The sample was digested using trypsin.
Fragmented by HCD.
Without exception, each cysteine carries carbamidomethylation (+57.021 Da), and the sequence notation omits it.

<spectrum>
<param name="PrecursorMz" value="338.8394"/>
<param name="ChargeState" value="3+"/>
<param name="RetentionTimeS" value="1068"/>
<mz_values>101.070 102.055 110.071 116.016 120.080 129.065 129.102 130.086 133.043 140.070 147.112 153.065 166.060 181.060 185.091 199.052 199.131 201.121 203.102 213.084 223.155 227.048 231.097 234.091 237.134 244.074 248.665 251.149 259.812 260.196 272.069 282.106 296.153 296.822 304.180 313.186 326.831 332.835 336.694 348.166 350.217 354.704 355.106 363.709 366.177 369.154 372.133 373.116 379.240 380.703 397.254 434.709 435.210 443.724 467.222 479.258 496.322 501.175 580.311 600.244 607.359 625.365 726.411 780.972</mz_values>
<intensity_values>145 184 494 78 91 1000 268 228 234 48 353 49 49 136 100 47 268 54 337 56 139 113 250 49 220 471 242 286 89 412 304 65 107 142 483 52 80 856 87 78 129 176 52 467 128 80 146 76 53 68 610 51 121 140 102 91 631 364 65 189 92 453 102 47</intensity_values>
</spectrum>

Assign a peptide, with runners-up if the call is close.
QCTEVHLK
Certainty: near certain, 99%

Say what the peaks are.
- a(1), 101.070
- E immonium, 102.055
- H immonium, 110.071
- y(1)-H2O, 129.102
- y(1)-NH3, 130.086
- C(cam) immonium, 133.043
- y(1), 147.112
- y(3)(2+), 199.131
- internal-TE-CO, 203.102
- internal-TE-H2O, 213.084
- internal-HL-CO, 223.155
- internal-TE, 231.097
- internal-VH, 237.134
- y(4)(2+), 248.665
- internal-HL, 251.149
- y(2), 260.196
- b(2)-NH3, 272.069
- y(7)(3+), 296.153
- y(5)-H2O(2+), 304.180
- y(5)(2+), 313.186
- parent-H2O(3+), 332.835
- internal-EVH-H2O, 348.166
- internal-VHL, 350.217
- y(6)-H2O(2+), 354.704
- y(6)(2+), 363.709
- internal-EVH, 366.177
- b(6)-H2O(2+), 369.154
- b(3)-H2O, 372.133
- b(3)-NH3, 373.116
- y(3), 397.254
- y(7)-NH3(2+), 435.210
- y(7)(2+), 443.724
- internal-TEVH, 467.222
- internal-EVHL, 479.258
- y(4), 496.322
- b(4)-H2O, 501.175
- b(5)-H2O, 600.244
- y(5)-H2O, 607.359
- y(5), 625.365
- y(6), 726.411